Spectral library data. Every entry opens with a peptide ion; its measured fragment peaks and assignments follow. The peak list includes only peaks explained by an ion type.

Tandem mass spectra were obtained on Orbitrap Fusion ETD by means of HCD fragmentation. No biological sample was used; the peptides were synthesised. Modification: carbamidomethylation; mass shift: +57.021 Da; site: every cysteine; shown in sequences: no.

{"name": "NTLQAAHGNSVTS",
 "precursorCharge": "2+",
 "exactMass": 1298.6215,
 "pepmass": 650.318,
 "ms2": {"110.071": [12, "imm H"], "188.103": [26, "a2"], "189.086": [13, "y2-18"], "198.088": [11, "b2-18"], "207.097": [100, "y2"], "216.097": [70, "b2"], "311.170": [22, "b3-18"], "329.181": [20, "b3"], "488.736": [38, "b10-18^2+"], "497.738": [24, "b10^2+"], "641.799": [24, "precursor-17^2+"], "736.375": [6, "b7"], "843.394": [23, "y9"], "907.440": [25, "b9"], "954.431": [21, "y10-17"], "966.476": [7, "a10"], "971.449": [13, "y10"], "976.462": [36, "b10-18"], "994.466": [52, "b10"], "1075.516": [50, "b11-18"], "1084.530": [22, "y11"], "1093.536": [24, "b11"]}}
Conf.: 99%